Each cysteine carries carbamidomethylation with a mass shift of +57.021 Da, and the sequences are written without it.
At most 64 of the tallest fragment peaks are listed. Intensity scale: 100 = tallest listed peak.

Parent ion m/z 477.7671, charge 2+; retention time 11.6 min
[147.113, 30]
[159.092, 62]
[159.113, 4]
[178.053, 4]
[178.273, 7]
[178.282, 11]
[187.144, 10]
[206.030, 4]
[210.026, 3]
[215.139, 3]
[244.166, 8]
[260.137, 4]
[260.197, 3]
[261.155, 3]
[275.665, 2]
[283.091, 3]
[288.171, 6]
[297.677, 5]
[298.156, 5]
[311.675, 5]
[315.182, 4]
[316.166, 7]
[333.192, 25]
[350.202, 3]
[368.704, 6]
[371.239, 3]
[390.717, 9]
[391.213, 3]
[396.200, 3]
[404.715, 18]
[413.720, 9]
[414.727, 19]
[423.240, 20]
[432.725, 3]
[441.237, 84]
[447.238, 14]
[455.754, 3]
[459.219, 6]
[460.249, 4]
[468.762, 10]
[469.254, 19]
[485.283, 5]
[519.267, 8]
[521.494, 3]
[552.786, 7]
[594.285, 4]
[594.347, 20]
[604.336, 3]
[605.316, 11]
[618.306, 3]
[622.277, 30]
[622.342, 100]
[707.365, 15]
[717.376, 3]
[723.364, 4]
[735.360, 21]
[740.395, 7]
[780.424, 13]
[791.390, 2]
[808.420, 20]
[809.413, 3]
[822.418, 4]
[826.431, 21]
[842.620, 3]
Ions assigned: 147.113 = y1, 159.092 = Imm-W, 187.144 = a2, 215.139 = b2, 311.675 = b5^2, 315.182 = y2-18, 316.166 = y2-17, 333.192 = y2, 371.239 = b3, 396.200 = b6-17^2, 404.715 = b6^2, 468.762 = precursor-18^2, 469.254 = precursor-17^2, 485.283 = b4, 594.285 = int(RNHW), 594.347 = a5, 604.336 = b5-18, 605.316 = b5-17, 622.342 = b5, 723.364 = y5-17, 740.395 = y5, 780.424 = a6, 791.390 = b6-17, 808.420 = b6
Sequences that fit: {"TLRNHWK": 0.95}
Modified residues: none; Calculated mass: 953.5195 Da; Precursor mass error: +0.1 ppm; Matched intensity: 51%; Bonds covered: 5 of 6; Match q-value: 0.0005; Precursor neutral mass: 953.520 Da; Order not fixed by the main ion series: T1-L2

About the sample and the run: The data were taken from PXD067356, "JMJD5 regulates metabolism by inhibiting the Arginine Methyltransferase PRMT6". Species listed for the study: Homo sapiens and Mus musculus. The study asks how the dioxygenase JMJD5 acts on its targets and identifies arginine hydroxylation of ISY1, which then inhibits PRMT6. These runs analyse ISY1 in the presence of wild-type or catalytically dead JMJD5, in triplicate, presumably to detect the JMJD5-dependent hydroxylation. Experimental condition: genotype: JMJD5 catalytically dead mutant. Proteins were proteolysed with trypsin. Precursors were fragmented using HCD; instrument: Orbitrap Fusion Lumos.